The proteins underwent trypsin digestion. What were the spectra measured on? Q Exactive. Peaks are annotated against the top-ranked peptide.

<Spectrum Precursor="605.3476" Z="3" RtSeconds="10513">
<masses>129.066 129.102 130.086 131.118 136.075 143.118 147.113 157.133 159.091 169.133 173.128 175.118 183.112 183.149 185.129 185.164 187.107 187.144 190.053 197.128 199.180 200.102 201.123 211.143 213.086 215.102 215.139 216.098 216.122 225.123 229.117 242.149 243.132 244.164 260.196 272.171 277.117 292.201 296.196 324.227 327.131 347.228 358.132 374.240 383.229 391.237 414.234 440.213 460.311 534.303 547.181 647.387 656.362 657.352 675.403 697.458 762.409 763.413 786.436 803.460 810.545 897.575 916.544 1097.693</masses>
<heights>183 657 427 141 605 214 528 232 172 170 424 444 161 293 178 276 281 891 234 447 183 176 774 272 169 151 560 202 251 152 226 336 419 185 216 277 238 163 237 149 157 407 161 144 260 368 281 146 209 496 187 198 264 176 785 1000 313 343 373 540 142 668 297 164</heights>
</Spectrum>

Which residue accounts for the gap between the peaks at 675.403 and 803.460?
gap=128.057; residue=glutamine (Q); residue mass=128.059

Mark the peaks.
147.113 -> y1 +K, 260.196 -> y2 +L, 347.228 -> y3 +S, 460.311 -> y4 +L, 675.403 -> y6 +SQ, 803.460 -> y7 +Q, 916.544 -> y8 +L, 215.139 -> b2 +TL, 414.234 -> b4 +QA, 656.362 -> b6 +LE, 129.102 -> y1-18, 130.086 -> y1-17, 786.436 -> y7-17, 197.128 -> b2-18, 187.144 -> a2

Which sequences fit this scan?
TLQALEIELQSQLSLK
Posterior probability: 0.99
Alternatives: none
Likely co-fragmented peptide: ISISLPLLLGGK [z=2] - 201.123 -> b2, 374.240 -> y4, 697.458 -> y7, 810.545 -> y8, 897.575 -> y9, 1097.693 -> y11